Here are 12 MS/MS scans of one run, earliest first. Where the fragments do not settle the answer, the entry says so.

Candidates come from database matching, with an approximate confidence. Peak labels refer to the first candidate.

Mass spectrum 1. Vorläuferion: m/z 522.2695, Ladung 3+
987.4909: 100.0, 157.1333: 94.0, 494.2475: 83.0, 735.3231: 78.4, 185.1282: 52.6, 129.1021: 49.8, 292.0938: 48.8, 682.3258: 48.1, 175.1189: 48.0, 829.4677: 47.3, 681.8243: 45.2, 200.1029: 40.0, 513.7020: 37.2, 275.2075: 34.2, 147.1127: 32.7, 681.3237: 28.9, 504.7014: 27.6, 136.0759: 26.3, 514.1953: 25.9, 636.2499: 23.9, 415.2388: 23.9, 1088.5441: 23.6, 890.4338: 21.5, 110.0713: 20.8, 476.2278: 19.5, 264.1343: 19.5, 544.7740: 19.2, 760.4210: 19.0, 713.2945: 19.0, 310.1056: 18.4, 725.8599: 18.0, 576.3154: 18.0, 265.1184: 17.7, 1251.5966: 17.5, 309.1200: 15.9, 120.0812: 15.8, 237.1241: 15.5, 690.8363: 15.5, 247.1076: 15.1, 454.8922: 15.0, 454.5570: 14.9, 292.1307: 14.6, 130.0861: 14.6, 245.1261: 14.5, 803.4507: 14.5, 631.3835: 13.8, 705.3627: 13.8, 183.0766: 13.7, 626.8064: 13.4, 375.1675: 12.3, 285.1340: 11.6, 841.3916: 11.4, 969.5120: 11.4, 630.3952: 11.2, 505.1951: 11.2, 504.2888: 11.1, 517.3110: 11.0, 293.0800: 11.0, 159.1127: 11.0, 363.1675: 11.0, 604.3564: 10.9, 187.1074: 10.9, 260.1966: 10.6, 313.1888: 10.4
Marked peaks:
- 147.1127: y(1)
- 275.2075: y(2)
- 576.3154: y(4)
- 705.3627: y(5)
- 890.4338: y(7)
- 987.4909: y(8)
- 494.2475: y(8)^2
- 1088.5441: y(9)
- 544.7740: y(9)^2
- 1251.5966: y(10)
- 725.8599: y(12)^2
- 185.1282: b(2)
- 313.1888: b(3)
- 129.1021: y(1)-H2O
- 130.0861: y(1)-NH3
- 187.1074: y(3)-NH3^2
- 681.3237: y(11)-H2O^2
- 681.8243: y(11)-NH3^2
- 157.1333: a(2)
- 200.1029: AQ internal
- 237.1241: YT-CO internal
- 247.1076: YT-H2O internal
- 264.1343: QY-CO internal
- 265.1184: YT internal
- 292.1307: QY internal
- 363.1675: AQY internal
- 713.2945: PGQEWD internal
- 136.0759: Imm-Y
- 682.3258: y(11)-NH3^2 isotope
Rank 1: LAQYTPGQEWDKK at M+1 - 99%
Formula: C71H106N18O22
Theoretical neutral mass: 1562.7729 Da
Share of listed intensity explained: 56%
Cleavages seen: 10 of 12
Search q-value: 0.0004
Residues the ladder does not order: G7-Q8, W10-D11

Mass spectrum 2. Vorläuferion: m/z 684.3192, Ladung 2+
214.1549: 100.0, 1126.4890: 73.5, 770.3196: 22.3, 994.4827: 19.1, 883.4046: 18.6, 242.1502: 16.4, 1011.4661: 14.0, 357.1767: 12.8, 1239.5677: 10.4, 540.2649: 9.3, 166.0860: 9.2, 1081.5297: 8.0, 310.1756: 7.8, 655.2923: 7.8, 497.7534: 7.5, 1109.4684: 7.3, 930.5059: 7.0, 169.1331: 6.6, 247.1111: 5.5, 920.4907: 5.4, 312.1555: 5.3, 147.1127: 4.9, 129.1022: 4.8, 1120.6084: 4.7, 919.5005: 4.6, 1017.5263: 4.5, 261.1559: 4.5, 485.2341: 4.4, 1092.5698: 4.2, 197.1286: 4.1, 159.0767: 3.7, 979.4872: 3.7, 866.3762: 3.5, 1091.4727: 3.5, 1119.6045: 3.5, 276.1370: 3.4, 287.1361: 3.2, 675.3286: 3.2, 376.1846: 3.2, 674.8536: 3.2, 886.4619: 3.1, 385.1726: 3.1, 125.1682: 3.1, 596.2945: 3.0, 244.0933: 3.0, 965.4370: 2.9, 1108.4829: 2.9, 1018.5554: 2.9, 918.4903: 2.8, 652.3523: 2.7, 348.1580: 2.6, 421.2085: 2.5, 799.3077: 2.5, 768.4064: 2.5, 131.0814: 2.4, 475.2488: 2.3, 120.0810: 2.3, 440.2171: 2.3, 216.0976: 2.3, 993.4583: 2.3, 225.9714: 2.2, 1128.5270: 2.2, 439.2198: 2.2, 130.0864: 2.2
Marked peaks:
- 147.1127: y(1)
- 310.1756: y(2)
- 439.2198: y(3)
- 540.2649: y(4)
- 655.2923: y(5)
- 770.3196: y(6)
- 883.4046: y(7)
- 1011.4661: y(8)
- 1126.4890: y(9)
- 1239.5677: y(10)
- 242.1502: b(2)
- 357.1767: b(3)
- 485.2341: b(4)
- 129.1022: y(1)-H2O
- 130.0864: y(1)-NH3
- 421.2085: y(3)-H2O
- 866.3762: y(7)-NH3
- 993.4583: y(8)-H2O
- 1108.4829: y(9)-H2O
- 1109.4684: y(9)-NH3
- 214.1549: a(2)
- 216.0976: DQ-CO internal
- 244.0933: DQ internal
Rank 1: [+57.0215]-ALDQLDDTEYK - 70%; or something unlisted - 30%

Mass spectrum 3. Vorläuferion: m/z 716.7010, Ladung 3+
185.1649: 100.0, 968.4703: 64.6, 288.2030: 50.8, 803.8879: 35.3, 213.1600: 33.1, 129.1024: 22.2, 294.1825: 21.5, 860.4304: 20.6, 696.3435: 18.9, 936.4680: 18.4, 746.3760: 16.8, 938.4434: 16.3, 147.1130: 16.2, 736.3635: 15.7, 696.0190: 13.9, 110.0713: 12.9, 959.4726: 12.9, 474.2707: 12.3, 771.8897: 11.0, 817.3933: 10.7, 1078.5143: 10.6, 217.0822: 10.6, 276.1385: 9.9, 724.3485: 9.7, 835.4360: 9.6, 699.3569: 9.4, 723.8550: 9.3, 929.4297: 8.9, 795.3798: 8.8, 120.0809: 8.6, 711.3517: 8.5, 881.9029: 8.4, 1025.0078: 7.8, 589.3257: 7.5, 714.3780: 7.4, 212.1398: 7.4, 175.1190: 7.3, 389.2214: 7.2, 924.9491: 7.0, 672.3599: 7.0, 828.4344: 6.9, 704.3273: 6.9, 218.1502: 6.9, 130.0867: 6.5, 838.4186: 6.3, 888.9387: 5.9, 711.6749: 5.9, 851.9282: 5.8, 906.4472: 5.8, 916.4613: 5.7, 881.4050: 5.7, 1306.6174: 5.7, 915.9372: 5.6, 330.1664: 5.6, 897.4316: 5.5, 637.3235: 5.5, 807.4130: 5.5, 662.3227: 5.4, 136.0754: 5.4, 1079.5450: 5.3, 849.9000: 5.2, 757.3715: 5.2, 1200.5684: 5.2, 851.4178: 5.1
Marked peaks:
- 147.1130: y(1)
- 218.1502: y(2)
- 589.3257: y(6)
- 736.3635: y(7)
- 835.4360: y(8)
- 1078.5143: y(10)
- 1306.6174: y(12)
- 746.3760: y(14)^2
- 803.8879: y(15)^2
- 860.4304: y(16)^2
- 924.9491: y(17)^2
- 968.4703: y(18)^2
- 1025.0078: y(19)^2
- 213.1600: b(2)
- 714.3780: b(7)
- 129.1024: y(1)-H2O
- 130.0867: y(1)-NH3
- 771.8897: y(15)-CH4SO^2
- 795.3798: y(15)-NH3^2
- 828.4344: y(16)-CH4SO^2
- 851.4178: y(16)-H2O^2
- 851.9282: y(16)-NH3^2
- 915.9372: y(17)-H2O^2
- 936.4680: y(18)-CH4SO^2
- 959.4726: y(18)-H2O^2
- 696.3435: b(7)-H2O
- 185.1649: a(2)
- 217.0822: SE internal
- 330.1664: ISE internal
Rank 1: VISELN[+0.9840]GKDINEVM[+15.9949]NSGLAK - 99%
Formula: C90H154N24O34S
Theoretical neutral mass: 2147.0780 Da
Mass error: +1.5 ppm
Share of listed intensity explained: 60%
Cleavages seen: 14 of 19
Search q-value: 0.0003
Residues the ladder does not order: D9-I10, N11-E12, N15-L18

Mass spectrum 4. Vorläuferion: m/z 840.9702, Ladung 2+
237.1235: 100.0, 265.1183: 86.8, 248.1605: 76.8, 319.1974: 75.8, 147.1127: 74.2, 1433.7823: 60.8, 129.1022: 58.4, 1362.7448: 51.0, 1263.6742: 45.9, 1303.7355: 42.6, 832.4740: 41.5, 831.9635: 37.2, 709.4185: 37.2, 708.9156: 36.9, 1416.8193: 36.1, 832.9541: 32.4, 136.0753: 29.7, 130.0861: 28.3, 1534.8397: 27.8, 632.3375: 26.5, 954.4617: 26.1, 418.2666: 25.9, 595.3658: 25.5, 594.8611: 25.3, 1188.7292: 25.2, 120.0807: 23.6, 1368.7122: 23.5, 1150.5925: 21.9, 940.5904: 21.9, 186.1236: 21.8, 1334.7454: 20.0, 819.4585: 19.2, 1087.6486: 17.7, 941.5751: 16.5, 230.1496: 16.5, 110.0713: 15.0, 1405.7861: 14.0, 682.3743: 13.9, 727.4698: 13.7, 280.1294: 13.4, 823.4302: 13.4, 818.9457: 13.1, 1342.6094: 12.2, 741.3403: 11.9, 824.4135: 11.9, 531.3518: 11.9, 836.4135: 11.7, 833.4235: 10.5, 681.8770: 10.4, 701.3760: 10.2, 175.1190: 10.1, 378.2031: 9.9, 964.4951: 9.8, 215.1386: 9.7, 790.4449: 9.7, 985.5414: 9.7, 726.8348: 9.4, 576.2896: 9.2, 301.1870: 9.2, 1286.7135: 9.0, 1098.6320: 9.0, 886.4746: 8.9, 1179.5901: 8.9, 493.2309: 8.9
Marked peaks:
- 147.1127: y(1)
- 248.1605: y(2)
- 319.1974: y(3)
- 418.2666: y(4)
- 531.3518: y(5)
- 727.4698: y(7)
- 940.5904: y(9)
- 1087.6486: y(10)
- 594.8611: y(11)^2
- 1303.7355: y(12)
- 1416.8193: y(13)
- 708.9156: y(13)^2
- 790.4449: y(14)^2
- 265.1183: b(2)
- 378.2031: b(3)
- 493.2309: b(4)
- 741.3403: b(6)
- 954.4617: b(8)
- 1150.5925: b(10)
- 1263.6742: b(11)
- 632.3375: b(11)^2
- 1362.7448: b(12)
- 681.8770: b(12)^2
- 1433.7823: b(13)
- 1534.8397: b(14)
- 129.1022: y(1)-H2O
- 130.0861: y(1)-NH3
- 230.1496: y(2)-H2O
- 301.1870: y(3)-H2O
- 1286.7135: y(12)-NH3
- 237.1235: a(2)
- 1334.7454: a(12)
- 1405.7861: a(13)
- 831.9635: precursor-H2O^2
- 120.0807: Imm-F
- 136.0753: Imm-Y
- 595.3658: y(11)^2 isotope
- 682.3743: b(12)^2 isotope
- 709.4185: y(13)^2 isotope
Rank 1: TYLDTFGRPVLVATK - 99%
Formula: C78H125N19O22
Theoretical neutral mass: 1679.9247 Da
Mass error: +0.7 ppm
Share of listed intensity explained: 77%
Cleavages seen: 12 of 14
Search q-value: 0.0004
Residues the ladder does not order: G7-R8, P9-V10

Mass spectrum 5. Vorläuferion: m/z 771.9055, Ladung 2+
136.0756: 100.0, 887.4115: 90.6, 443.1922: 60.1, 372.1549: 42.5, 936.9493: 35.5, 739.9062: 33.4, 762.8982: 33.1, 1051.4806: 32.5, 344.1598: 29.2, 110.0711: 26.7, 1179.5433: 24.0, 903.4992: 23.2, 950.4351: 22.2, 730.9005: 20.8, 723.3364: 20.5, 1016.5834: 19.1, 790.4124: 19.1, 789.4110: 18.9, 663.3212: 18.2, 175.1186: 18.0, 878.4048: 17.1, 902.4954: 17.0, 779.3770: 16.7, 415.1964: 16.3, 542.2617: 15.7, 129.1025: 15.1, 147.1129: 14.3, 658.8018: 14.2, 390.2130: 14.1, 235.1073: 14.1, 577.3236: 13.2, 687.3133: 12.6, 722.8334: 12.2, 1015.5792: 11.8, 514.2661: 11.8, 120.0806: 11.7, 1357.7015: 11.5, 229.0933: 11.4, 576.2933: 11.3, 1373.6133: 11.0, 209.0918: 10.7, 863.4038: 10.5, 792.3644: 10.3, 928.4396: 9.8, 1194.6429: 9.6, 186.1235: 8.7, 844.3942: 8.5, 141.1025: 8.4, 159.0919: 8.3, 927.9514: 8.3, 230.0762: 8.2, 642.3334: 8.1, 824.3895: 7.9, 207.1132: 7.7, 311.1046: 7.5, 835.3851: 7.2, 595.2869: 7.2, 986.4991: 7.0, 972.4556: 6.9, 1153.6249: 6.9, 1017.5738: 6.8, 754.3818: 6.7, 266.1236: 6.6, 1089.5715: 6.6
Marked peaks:
- 175.1186: y(1)
- 789.4110: y(7)
- 902.4954: y(8)
- 1015.5792: y(9)
- 372.1549: b(3)-H2O
- 762.8982: precursor-NH3^2
- 110.0711: Imm-H
- 790.4124: y(7) isotope
- 903.4992: y(8) isotope
- 1016.5834: y(9) isotope
Rank 1: EM[+15.9949]LHLLGIESIDR at M+1 - 50%; or something unlisted - 50%

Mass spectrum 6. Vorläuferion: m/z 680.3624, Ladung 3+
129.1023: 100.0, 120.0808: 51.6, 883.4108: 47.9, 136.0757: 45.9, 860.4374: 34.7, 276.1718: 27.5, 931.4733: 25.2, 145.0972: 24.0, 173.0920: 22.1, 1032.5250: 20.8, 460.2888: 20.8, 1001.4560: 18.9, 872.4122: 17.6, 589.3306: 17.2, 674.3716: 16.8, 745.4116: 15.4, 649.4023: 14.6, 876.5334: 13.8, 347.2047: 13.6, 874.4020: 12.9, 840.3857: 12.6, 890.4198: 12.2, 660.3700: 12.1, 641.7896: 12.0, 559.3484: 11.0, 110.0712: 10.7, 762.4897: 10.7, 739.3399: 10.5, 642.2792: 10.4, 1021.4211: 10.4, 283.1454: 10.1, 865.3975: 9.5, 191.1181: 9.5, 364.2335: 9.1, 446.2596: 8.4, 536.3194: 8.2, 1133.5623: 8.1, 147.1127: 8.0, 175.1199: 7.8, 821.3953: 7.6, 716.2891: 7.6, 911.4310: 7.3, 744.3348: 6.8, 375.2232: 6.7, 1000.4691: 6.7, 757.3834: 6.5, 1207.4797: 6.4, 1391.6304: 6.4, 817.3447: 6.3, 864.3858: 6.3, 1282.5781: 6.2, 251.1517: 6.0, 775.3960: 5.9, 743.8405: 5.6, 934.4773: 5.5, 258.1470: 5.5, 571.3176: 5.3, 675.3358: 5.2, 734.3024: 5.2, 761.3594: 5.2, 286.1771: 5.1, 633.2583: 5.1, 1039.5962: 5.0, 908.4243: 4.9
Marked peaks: none
Rank 1: none found

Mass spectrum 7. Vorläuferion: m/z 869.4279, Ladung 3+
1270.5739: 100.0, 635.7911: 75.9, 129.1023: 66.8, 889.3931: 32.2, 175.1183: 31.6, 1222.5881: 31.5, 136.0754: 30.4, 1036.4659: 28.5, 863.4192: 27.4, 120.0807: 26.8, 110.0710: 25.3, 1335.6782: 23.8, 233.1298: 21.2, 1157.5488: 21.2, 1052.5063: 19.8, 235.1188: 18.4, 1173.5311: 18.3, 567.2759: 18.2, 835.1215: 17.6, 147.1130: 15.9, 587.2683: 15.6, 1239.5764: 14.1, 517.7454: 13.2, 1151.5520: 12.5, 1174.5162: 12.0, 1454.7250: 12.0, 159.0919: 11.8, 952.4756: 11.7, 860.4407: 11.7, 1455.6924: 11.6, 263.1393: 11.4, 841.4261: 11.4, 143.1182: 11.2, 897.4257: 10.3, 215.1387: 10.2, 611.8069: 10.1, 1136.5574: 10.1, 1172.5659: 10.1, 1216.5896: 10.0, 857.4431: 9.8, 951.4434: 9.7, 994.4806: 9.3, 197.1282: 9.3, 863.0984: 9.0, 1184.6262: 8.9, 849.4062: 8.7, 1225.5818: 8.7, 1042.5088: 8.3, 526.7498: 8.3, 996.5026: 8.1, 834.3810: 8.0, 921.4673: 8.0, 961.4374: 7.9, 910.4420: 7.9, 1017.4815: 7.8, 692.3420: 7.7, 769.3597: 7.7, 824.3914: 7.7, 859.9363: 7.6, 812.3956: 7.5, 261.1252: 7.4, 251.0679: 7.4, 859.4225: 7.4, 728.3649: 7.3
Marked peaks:
- 175.1183: y(1)
- 889.3931: y(6)
- 1036.4659: y(7)
- 1173.5311: y(8)
- 587.2683: y(8)^2
- 1270.5739: y(9)
- 635.7911: y(9)^2
- 692.3420: y(10)^2
- 1454.7250: y(11)
- 1157.5488: y(19)^2
- 951.4434: b(8)
- 1052.5063: b(9)
- 526.7498: b(9)^2
- 1151.5520: b(10)
- 1222.5881: b(11)
- 611.8069: b(11)^2
- 1335.6782: b(12)
- 517.7454: b(9)-H2O^2
- 567.2759: b(10)-H2O^2
- 863.0984: precursor-H2O^3
- 863.4192: precursor-NH3^3
- 197.1282: TL-H2O internal
- 215.1387: TL internal
- 235.1188: PH internal
- 110.0710: Imm-H
- 120.0807: Imm-F
- 136.0754: Imm-Y
- 159.0919: Imm-W
Rank 1: KYSNEDTLTVAIPHFWEHFDR at M+1 - 90%
Formula: C120H169N31O35
Theoretical neutral mass: 2604.2397 Da
Share of listed intensity explained: 61%
Cleavages seen: 10 of 20
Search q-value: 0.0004
Residues the ladder does not order: K1-Y2, S3-L8, W16-D20

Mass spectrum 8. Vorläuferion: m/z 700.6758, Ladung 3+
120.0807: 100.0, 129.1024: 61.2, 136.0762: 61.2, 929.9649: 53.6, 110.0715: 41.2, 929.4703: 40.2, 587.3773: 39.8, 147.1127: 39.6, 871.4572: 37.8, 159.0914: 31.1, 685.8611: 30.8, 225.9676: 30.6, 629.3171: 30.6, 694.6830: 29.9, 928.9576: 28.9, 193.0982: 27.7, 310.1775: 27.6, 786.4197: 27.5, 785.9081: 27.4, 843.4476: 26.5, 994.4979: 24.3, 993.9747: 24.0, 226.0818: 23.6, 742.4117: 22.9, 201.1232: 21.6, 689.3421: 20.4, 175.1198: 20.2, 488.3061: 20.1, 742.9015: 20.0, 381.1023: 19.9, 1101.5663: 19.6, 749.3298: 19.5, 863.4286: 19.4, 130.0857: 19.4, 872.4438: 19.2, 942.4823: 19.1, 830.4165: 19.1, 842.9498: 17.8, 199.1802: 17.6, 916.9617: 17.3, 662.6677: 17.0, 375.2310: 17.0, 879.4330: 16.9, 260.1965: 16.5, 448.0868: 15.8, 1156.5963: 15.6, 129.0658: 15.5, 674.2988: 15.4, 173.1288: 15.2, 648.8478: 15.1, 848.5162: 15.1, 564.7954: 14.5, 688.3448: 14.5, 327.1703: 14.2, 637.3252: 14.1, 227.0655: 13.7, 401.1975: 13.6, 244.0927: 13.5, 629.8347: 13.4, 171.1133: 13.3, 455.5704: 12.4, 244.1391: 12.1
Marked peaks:
- 147.1127: y(1)
- 310.1775: y(2)
- 564.7954: y(9)^2
- 629.3171: y(10)^2
- 685.8611: y(11)^2
- 742.4117: y(12)^2
- 785.9081: y(13)^2
- 842.9498: y(14)^2
- 871.4572: y(15)^2
- 928.9576: y(16)^2
- 244.0927: b(2)
- 129.1024: y(1)-H2O
- 130.0857: y(1)-NH3
- 226.0818: b(2)-H2O
- 227.0655: b(2)-NH3
- 694.6830: precursor-H2O^3
- 120.0807: Imm-F
- 136.0762: Imm-Y
- 843.4476: y(14)^2 isotope
Rank 1: ENN[+0.9840]GNSLLEFDKELSVYK - 90%
Formula: C92H142N22O34
Theoretical neutral mass: 2099.0059 Da
Mass error: -0.1 ppm
Share of listed intensity explained: 41%
Cleavages seen: 10 of 17
Residues the ladder does not order: E1-N2, F10-V16

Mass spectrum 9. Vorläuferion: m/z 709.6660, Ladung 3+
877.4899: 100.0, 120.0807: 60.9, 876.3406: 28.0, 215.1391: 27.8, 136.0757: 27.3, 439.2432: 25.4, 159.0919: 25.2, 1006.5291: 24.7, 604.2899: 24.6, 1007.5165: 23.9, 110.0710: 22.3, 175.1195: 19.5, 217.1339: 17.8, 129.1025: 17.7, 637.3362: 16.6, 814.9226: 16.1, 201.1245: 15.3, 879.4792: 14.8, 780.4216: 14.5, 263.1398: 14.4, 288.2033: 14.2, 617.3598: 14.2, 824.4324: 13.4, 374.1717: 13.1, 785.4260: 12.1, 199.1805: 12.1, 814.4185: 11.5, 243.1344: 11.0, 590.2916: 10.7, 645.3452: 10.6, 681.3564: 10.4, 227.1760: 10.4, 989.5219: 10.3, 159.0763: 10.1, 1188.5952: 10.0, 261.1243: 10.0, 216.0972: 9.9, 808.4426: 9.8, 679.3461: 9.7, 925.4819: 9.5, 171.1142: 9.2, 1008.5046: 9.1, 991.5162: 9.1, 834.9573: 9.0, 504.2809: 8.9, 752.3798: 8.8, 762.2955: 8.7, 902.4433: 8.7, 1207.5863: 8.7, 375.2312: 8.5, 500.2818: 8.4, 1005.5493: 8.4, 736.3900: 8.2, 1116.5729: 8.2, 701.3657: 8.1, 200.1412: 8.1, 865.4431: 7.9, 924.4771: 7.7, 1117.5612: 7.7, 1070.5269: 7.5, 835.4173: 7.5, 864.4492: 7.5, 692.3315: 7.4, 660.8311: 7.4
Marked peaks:
- 175.1195: y(1)
- 288.2033: y(2)
- 375.2312: y(3)
- 504.2809: y(4)
- 617.3598: y(5)
- 780.4216: y(6)
- 877.4899: y(7)
- 439.2432: y(7)^2
- 1006.5291: y(8)
- 762.2955: b(7)
- 876.3406: b(8)
- 159.0763: a(2)
- 374.1717: PFE internal
- 120.0807: Imm-F
- 136.0757: Imm-Y
Rank 1: ADVEM[+15.9949]AENPFEPYIESLR at M+1 - 99%
Formula: C93H140N22O33S
Theoretical neutral mass: 2124.9674 Da
Share of listed intensity explained: 39%
Cleavages seen: 10 of 17
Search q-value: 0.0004
Residues the ladder does not order: A1-E7, P9-F10

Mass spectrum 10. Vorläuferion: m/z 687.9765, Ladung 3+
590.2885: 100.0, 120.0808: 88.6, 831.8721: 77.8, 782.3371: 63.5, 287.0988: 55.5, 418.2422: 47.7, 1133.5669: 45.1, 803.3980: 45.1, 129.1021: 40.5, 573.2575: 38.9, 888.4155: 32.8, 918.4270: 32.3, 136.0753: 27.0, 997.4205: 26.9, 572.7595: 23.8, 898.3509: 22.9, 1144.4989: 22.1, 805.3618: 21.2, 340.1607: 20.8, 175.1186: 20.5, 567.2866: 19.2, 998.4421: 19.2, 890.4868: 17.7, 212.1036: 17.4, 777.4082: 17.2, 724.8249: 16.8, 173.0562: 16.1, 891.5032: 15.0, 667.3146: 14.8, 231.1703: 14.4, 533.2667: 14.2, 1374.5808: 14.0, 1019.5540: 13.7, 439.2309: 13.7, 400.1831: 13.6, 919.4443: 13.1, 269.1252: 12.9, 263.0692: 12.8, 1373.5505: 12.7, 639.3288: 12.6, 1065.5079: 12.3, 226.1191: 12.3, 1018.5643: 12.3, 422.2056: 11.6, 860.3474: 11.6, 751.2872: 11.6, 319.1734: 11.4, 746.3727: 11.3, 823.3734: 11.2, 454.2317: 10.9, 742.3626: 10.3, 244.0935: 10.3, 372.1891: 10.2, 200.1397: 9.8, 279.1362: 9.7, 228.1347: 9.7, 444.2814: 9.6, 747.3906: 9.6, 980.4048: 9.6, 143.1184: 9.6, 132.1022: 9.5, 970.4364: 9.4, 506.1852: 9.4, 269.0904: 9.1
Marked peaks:
- 175.1186: y(1)
- 319.1734: y(3)
- 418.2422: y(4)
- 533.2667: y(5)
- 590.2885: y(6)
- 746.3727: y(8)
- 803.3980: y(9)
- 918.4270: y(10)
- 1065.5079: y(11)
- 724.8249: y(14)^2
- 782.3371: y(15)^2
- 831.8721: y(16)^2
- 888.4155: y(17)^2
- 173.0562: b(2)
- 287.0988: b(3)
- 400.1831: b(4)
- 751.2872: b(7)
- 898.3509: b(8)
- 997.4205: b(9)
- 1144.4989: b(10)
- 1373.5505: b(13)
- 573.2575: y(6)-NH3
- 269.0904: b(3)-H2O
- 980.4048: b(9)-NH3
- 372.1891: a(4)
- 200.1397: NL-CO internal
- 228.1347: NL internal
- 120.0808: Imm-F
Rank 1: DGNLVDDFVFDGGVGDVGSR + a sodium ion in place of a proton (+21.982 Da) (site open) - 90%

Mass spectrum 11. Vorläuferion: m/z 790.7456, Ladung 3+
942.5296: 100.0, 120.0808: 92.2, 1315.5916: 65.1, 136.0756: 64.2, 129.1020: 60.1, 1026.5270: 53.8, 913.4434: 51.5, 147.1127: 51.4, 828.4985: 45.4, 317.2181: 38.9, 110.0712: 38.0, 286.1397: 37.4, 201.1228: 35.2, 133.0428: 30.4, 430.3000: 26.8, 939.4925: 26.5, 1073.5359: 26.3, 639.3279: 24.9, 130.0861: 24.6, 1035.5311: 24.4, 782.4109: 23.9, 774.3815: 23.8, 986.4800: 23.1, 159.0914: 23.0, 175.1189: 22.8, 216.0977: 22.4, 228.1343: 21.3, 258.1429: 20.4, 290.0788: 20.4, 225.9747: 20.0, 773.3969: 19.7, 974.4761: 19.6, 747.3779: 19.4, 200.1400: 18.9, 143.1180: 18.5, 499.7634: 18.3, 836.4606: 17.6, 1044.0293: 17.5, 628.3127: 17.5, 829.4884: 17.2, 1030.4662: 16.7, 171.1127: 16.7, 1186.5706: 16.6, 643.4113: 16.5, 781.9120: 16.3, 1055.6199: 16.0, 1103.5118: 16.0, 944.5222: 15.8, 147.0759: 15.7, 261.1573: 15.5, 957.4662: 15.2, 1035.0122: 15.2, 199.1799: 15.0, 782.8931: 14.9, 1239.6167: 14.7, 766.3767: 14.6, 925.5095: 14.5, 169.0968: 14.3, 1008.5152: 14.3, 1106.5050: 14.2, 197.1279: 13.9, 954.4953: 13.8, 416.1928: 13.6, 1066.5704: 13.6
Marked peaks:
- 147.1127: y(1)
- 317.2181: y(3)
- 430.3000: y(4)
- 643.4113: y(6)
- 828.4985: y(8)
- 942.5296: y(9)
- 1055.6199: y(10)
- 286.1397: b(3)
- 766.3767: b(7)
- 913.4434: b(8)
- 1026.5270: b(9)
- 1186.5706: b(10)
- 1315.5916: b(11)
- 129.1020: y(1)-H2O
- 130.0861: y(1)-NH3
- 925.5095: y(9)-NH3
- 1008.5152: b(9)-H2O
- 258.1429: a(3)
- 143.1180: GL-CO internal
- 171.1127: GL internal
- 200.1400: IN-CO internal
- 228.1343: IN internal
- 261.1573: FI internal
- 290.0788: C[+57.0215]E internal
- 110.0712: Imm-H
- 120.0808: Imm-F
- 133.0428: Imm-C(cam)
Rank 1: N[+0.9840]GLLTEHFIC[+57.0215]EINGQNVIGLK - 98%
Formula: C104H168N28O33S
Theoretical neutral mass: 2369.2049 Da
Mass error: +4.2 ppm
Share of listed intensity explained: 56%
Cleavages seen: 12 of 20
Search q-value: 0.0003
Residues the ladder does not order: N1-L3, L4-H7, G14-Q15, N16-V17, G19-L20

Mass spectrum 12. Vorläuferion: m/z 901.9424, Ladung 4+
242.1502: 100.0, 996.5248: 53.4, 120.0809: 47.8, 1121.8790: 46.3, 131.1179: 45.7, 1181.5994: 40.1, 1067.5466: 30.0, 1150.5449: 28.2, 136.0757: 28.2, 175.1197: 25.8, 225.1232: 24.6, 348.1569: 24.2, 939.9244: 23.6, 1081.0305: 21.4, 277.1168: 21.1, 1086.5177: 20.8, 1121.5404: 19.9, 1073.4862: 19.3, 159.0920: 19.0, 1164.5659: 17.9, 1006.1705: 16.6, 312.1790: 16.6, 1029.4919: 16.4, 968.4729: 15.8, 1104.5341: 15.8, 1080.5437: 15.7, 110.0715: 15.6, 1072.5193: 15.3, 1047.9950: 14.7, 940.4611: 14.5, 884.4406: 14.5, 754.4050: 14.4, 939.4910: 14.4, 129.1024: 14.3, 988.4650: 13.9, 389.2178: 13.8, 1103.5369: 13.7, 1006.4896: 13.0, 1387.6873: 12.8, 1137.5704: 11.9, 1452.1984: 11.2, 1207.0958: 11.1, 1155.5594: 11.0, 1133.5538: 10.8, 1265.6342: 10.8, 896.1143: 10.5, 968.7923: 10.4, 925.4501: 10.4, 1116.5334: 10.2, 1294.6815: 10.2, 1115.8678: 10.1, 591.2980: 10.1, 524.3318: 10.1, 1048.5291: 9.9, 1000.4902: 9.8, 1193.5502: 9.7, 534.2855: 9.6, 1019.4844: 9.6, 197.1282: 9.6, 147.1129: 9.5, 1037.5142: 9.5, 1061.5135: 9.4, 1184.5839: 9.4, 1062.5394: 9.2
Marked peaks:
- 175.1197: y(1)
- 312.1790: y(2)
- 524.3318: y(4)
- 939.4910: y(8)
- 996.5248: y(9)
- 1067.5466: y(10)
- 534.2855: y(10)^2
- 1181.5994: y(11)
- 591.2980: y(11)^2
- 1294.6815: y(12)
- 1080.5437: y(19)^2
- 1265.6342: y(23)^2
- 1387.6873: y(25)^2
- 925.4501: y(25)^3
- 1452.1984: y(26)^2
- 968.4729: y(26)^3
- 1006.1705: y(27)^3
- 1121.8790: y(30)^3
- 1164.5659: y(31)^3
- 242.1502: b(2)
- 389.2178: b(3)
- 225.1232: b(2)-NH3
- 348.1569: FEA internal
- 110.0715: Imm-H
- 120.0809: Imm-F
- 159.0920: Imm-W
Rank 1: LQFEALEDEAN[+0.9840]AIHGDLWEQLNAGGQTELVHR - 45%; or LQFEALEDEANAIHGDLWEQ[+0.9840]LNAGGQTELVHR - 35%; or LQFEALEDEANAIHGDLWEQLNAGGQTELVHR at M+1 - 10%

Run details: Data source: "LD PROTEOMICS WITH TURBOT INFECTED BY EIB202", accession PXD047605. Sample organism: Scophthalmus maximus. Sample conditions: material: liver lipid droplets; time: 48 hours post-injection; treatment: PBS injection (control). The enzyme used for digestion was trypsin. Instrument: Q Exactive HF (fragmentation by HCD).